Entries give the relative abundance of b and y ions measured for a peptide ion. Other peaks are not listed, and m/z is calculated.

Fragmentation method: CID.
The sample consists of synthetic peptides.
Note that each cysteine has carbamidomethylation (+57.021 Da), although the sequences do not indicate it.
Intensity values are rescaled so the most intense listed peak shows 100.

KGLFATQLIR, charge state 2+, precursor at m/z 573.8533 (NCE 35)
-----
1018.604 = 100 <y9>
701.430 = 75 <y6>
848.499 = 73 <y7>
630.393 = 49 <y5>
961.583 = 26 <y8>
288.203 = 16 <y2>
446.276 = 16 <b4>
972.588 = 16 <b9>
517.313 = 15 <b5>
529.346 = 14 <y4>
401.287 = 14 <y3>
859.504 = 11 <b8>
175.119 = 8 <y1>
299.208 = 7 <b3>
746.420 = 6 <b7>
618.361 = 4 <b6>
186.124 = 3 <b2>
430.255 = 1 <b8(2+)>
481.295 = 1 <y8(2+)>
486.797 = 1 <b9(2+)>
259.160 = 1 <b5(2+)>
351.219 = 1 <y6(2+)>
-----

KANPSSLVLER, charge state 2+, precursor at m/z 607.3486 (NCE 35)
-----
900.515 = 100 <y8>
1085.595 = 46 <y10>
1014.558 = 39 <y9>
716.430 = 13 <y6>
450.761 = 12 <y8(2+)>
803.462 = 12 <y7>
516.314 = 10 <y4>
417.246 = 10 <y3>
1039.578 = 9 <b10>
629.398 = 7 <y5>
314.182 = 7 <b3>
507.783 = 7 <y9(2+)>
797.452 = 5 <b8>
200.139 = 3 <b2>
910.536 = 3 <b9>
698.383 = 3 <b7>
304.162 = 3 <y2>
585.299 = 2 <b6>
175.119 = 2 <y1>
402.235 = 1 <y7(2+)>
349.695 = 1 <b7(2+)>
543.301 = 1 <y10(2+)>
411.235 = 1 <b4>
315.203 = 1 <y5(2+)>
520.293 = 1 <b10(2+)>
455.771 = 1 <b9(2+)>
399.229 = 1 <b8(2+)>
293.153 = 1 <b6(2+)>
-----

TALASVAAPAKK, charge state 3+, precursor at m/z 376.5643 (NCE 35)
-----
478.300 = 100 <y10(2+)>
421.758 = 26 <y9(2+)>
173.092 = 18 <b2>
513.819 = 12 <y11(2+)>
514.335 = 12 <y5>
443.298 = 12 <y4>
585.372 = 9 <y6>
386.240 = 6 <y8(2+)>
342.724 = 5 <y7(2+)>
222.152 = 5 <y4(2+)>
293.190 = 4 <y6(2+)>
444.245 = 4 <b5>
614.351 = 4 <b7>
286.176 = 4 <b3>
257.671 = 3 <y5(2+)>
357.213 = 3 <b4>
543.314 = 2 <b6>
147.113 = 1 <y1>
491.290 = 1 <b11(2+)>
346.245 = 1 <y3>
771.472 = 1 <y8>
685.388 = 1 <b8>
684.440 = 1 <y7>
275.208 = 1 <y2>
842.509 = 1 <y9>
138.108 = 1 <y2(2+)>
853.478 = 1 <b10>
-----

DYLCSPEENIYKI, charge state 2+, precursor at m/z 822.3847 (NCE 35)
-----
756.837 = 100 <b12(2+)>
683.340 = 80 <y11(2+)>
1092.557 = 76 <y9>
779.430 = 74 <y6>
1005.525 = 67 <y8>
1384.573 = 61 <b11>
1221.509 = 45 <b10>
1252.588 = 40 <y10>
764.871 = 36 <y12(2+)>
423.260 = 31 <y3>
639.244 = 27 <b5>
392.182 = 25 <b3>
650.387 = 24 <y5>
552.212 = 20 <b4>
736.297 = 20 <b6>
260.197 = 19 <y2>
279.098 = 18 <b2>
994.382 = 17 <b8>
626.798 = 15 <y10(2+)>
1108.425 = 12 <b9>
503.266 = 10 <y8(2+)>
536.344 = 10 <y4>
908.472 = 8 <y7>
865.340 = 6 <b7>
1365.672 = 6 <y11>
390.219 = 2 <y6(2+)>
1512.667 = 1 <b12>
-----

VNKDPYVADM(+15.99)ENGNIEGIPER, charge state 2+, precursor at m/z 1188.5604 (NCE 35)
-----
1374.632 = 100 <y12>
1002.489 = 93 <b9>
1560.696 = 83 <y14>
401.214 = 83 <y3>
1975.907 = 75 <b18>
1919.880 = 65 <y17>
960.444 = 52 <y17(2+)>
571.320 = 50 <y5>
457.241 = 46 <b4>
1082.005 = 44 <y19(2+)>
1098.554 = 44 <y10>
816.425 = 37 <b7>
1659.764 = 35 <y15>
984.511 = 34 <y9>
700.362 = 33 <y6>
1489.659 = 32 <y13>
1805.801 = 20 <b16>
813.446 = 19 <y7>
1139.026 = 19 <y20(2+)>
1227.596 = 19 <y11>
887.462 = 18 <b8>
717.357 = 17 <b6>
1278.567 = 15 <b11>
1563.674 = 10 <b14>
1149.525 = 10 <b10>
1676.758 = 9 <b15>
1392.610 = 9 <b12>
931.915 = 8 <b17(2+)>
927.489 = 7 <y8>
988.457 = 7 <b18(2+)>
911.917 = 7 <y16(2+)>
1017.957 = 5 <y18(2+)>
903.404 = 3 <b16(2+)>
514.298 = 3 <y4>
1449.631 = 3 <b13>
614.302 = 3 <y11(2+)>
745.333 = 3 <y13(2+)>
725.319 = 3 <b13(2+)>
782.341 = 2 <b14(2+)>
554.293 = 1 <b5>
342.214 = 1 <b3>
575.266 = 1 <b10(2+)>
1862.823 = 1 <b17>
-----

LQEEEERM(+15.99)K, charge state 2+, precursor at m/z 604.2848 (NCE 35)
-----
966.420 = 100 <y7>
483.713 = 58 <y7(2+)>
450.249 = 45 <y3>
837.377 = 43 <y6>
242.150 = 41 <b2>
547.743 = 40 <y8(2+)>
579.292 = 35 <y4>
708.334 = 28 <y5>
914.421 = 26 <b7>
1061.457 = 21 <b8>
758.320 = 19 <b6>
371.193 = 19 <b3>
531.232 = 18 <b8(2+)>
294.148 = 9 <y2>
500.235 = 9 <b4>
629.278 = 6 <b5>
290.150 = 3 <y4(2+)>
419.192 = 3 <y6(2+)>
1094.478 = 2 <y8>
457.714 = 2 <b7(2+)>
-----

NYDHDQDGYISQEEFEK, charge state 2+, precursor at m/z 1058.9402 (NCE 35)
-----
1229.568 = 100 <y10>
896.400 = 93 <y7>
862.874 = 74 <y14(2+)>
888.312 = 71 <b7>
1221.481 = 61 <b10>
1009.484 = 42 <y8>
1108.397 = 38 <b9>
1344.595 = 26 <y11>
645.226 = 25 <b5>
1587.681 = 25 <y13>
1472.654 = 22 <y12>
1001.919 = 16 <y16(2+)>
681.309 = 16 <y5>
773.285 = 14 <b6>
552.266 = 13 <y4>
423.224 = 12 <y3>
945.333 = 12 <b8>
1694.656 = 11 <b14>
1565.614 = 11 <b13>
1172.547 = 11 <y9>
809.368 = 10 <y6>
921.366 = 10 <b15(2+)>
1436.571 = 9 <b12>
1308.513 = 9 <b11>
530.199 = 8 <b4>
611.244 = 7 <b10(2+)>
1841.725 = 6 <b15>
985.887 = 5 <b16(2+)>
1724.740 = 4 <y14>
1970.767 = 4 <b16>
783.311 = 3 <b13(2+)>
847.832 = 3 <b14(2+)>
1839.767 = 2 <y15>
393.140 = 1 <b3>
794.344 = 1 <y13(2+)>
736.831 = 1 <y12(2+)>
505.245 = 1 <y8(2+)>
473.170 = 1 <b8(2+)>
615.288 = 1 <y10(2+)>
-----

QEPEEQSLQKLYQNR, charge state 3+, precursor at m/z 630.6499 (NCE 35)
-----
816.921 = 100 <y13(2+)>
580.284 = 19 <y4>
575.322 = 9 <y9(2+)>
703.873 = 7 <y11(2+)>
639.352 = 7 <y10(2+)>
417.220 = 6 <y3>
693.368 = 6 <y5>
258.108 = 5 <b2>
411.235 = 4 <y6(2+)>
768.394 = 3 <y12(2+)>
613.246 = 3 <b5>
475.264 = 2 <y7(2+)>
484.204 = 2 <b4>
821.463 = 2 <y6>
531.806 = 2 <y8(2+)>
881.442 = 1 <y14(2+)>
949.521 = 1 <y7>
289.162 = 1 <y2>
599.291 = 1 <b10(2+)>
655.833 = 1 <b11(2+)>
290.646 = 1 <y4(2+)>
347.188 = 1 <y5(2+)>
741.305 = 1 <b6>
941.421 = 1 <b8>
858.415 = 1 <b14(2+)>
737.365 = 1 <b12(2+)>
1069.480 = 1 <b9>
355.161 = 1 <b3>
828.337 = 1 <b7>
1062.605 = 1 <y8>
209.114 = 1 <y3(2+)>
1310.659 = 1 <b11>
175.119 = 1 <y1>
1149.637 = 1 <y9>
-----

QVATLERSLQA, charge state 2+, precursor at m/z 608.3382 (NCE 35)
-----
563.814 = 100 <b10(2+)>
998.563 = 31 <b9>
703.373 = 30 <y6>
988.542 = 29 <y9>
816.457 = 17 <y7>
574.331 = 16 <y5>
218.114 = 14 <y2>
917.505 = 12 <y8>
228.134 = 9 <b2>
798.447 = 5 <b7>
513.303 = 5 <b5>
299.171 = 5 <b3>
459.256 = 5 <y8(2+)>
400.219 = 5 <b4>
885.479 = 5 <b8>
642.346 = 4 <b6>
418.230 = 3 <y4>
331.198 = 3 <y3>
499.785 = 3 <b9(2+)>
494.775 = 2 <y9(2+)>
544.309 = 1 <y10(2+)>
1087.611 = 1 <y10>
408.732 = 1 <y7(2+)>
443.243 = 1 <b8(2+)>
352.190 = 1 <y6(2+)>
-----

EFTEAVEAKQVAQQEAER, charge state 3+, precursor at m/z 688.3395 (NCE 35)
-----
743.386 = 100 <y13(2+)>
831.396 = 74 <y7>
778.905 = 66 <y14(2+)>
893.950 = 56 <y16(2+)>
760.358 = 54 <y6>
632.300 = 44 <y5>
629.331 = 34 <y11(2+)>
375.199 = 28 <y3>
504.241 = 28 <y4>
593.812 = 25 <y10(2+)>
693.852 = 25 <y12(2+)>
843.426 = 25 <y15(2+)>
930.464 = 17 <y8>
416.201 = 15 <y7(2+)>
616.812 = 13 <b11(2+)>
304.162 = 11 <y2>
780.389 = 11 <b14(2+)>
652.330 = 11 <b12(2+)>
529.765 = 8 <y9(2+)>
716.359 = 8 <b13(2+)>
380.683 = 7 <y6(2+)>
844.910 = 7 <b15(2+)>
1058.522 = 7 <y9>
578.246 = 6 <b5>
465.736 = 5 <y8(2+)>
567.277 = 4 <b10(2+)>
806.357 = 3 <b7>
1133.547 = 3 <b10>
880.429 = 3 <b16(2+)>
277.118 = 3 <b2>
316.654 = 3 <y5(2+)>
1232.616 = 3 <b11>
944.950 = 3 <b17(2+)>
507.209 = 3 <b4>
877.394 = 2 <b8>
1005.489 = 2 <b9>
1303.653 = 1 <b12>
503.248 = 1 <b9(2+)>
378.166 = 1 <b3>
1431.711 = 1 <b13>
967.484 = 1 <y17(2+)>
-----

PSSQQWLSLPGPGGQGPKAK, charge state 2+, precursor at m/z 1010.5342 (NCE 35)
-----
993.548 = 100 <y11>
1193.664 = 26 <y13>
896.495 = 19 <y10>
1106.632 = 14 <y12>
1306.748 = 11 <y14>
827.405 = 9 <b7>
1492.827 = 7 <y15>
914.437 = 7 <b8>
918.492 = 6 <y18(2+)>
839.473 = 6 <y9>
1027.521 = 5 <b9>
937.481 = 5 <b19(2+)>
714.321 = 4 <b6>
528.241 = 3 <b5>
685.399 = 2 <y7>
500.319 = 2 <y5>
400.183 = 2 <b4>
1520.749 = 2 <b15>
1181.595 = 2 <b11>
962.008 = 2 <y19(2+)>
742.421 = 2 <y8>
1620.886 = 1 <y16>
443.298 = 1 <y4>
1124.573 = 1 <b10>
874.976 = 1 <y17(2+)>
628.378 = 1 <y6>
1577.771 = 1 <b16>
1392.691 = 1 <b14>
1335.669 = 1 <b13>
597.336 = 1 <y13(2+)>
497.277 = 1 <y11(2+)>
1802.918 = 1 <b18>
1278.648 = 1 <b12>
1873.956 = 1 <b19>
1748.944 = 1 <y17>
-----

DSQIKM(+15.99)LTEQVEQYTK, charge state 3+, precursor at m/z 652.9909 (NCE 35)
-----
668.325 = 100 <y5>
905.930 = 73 <b15(2+)>
645.324 = 66 <b11(2+)>
595.790 = 46 <b10(2+)>
767.393 = 45 <y6>
757.382 = 37 <y12(2+)>
855.406 = 30 <b14(2+)>
895.452 = 29 <y7>
563.275 = 26 <y9(2+)>
709.845 = 24 <b12(2+)>
539.282 = 24 <y4>
773.875 = 20 <b13(2+)>
531.760 = 19 <b9(2+)>
444.209 = 18 <b4>
832.423 = 17 <b7>
467.239 = 16 <b8(2+)>
1062.514 = 15 <b9>
448.230 = 15 <y7(2+)>
411.224 = 14 <y3>
933.471 = 13 <b8>
813.924 = 12 <y13(2+)>
572.304 = 10 <b5>
1024.495 = 9 <y8>
877.953 = 9 <y14(2+)>
921.469 = 8 <y15(2+)>
719.339 = 7 <b6>
248.160 = 6 <y2>
693.334 = 6 <y11(2+)>
512.751 = 6 <y8(2+)>
331.125 = 6 <b3>
1190.572 = 5 <b10>
1125.542 = 5 <y9>
360.173 = 4 <b6(2+)>
384.200 = 4 <y6(2+)>
334.666 = 3 <y5(2+)>
270.145 = 1 <y4(2+)>
1289.641 = 1 <b11>
203.066 = 1 <b2>
1418.683 = 1 <b12>
1238.626 = 1 <y10>
-----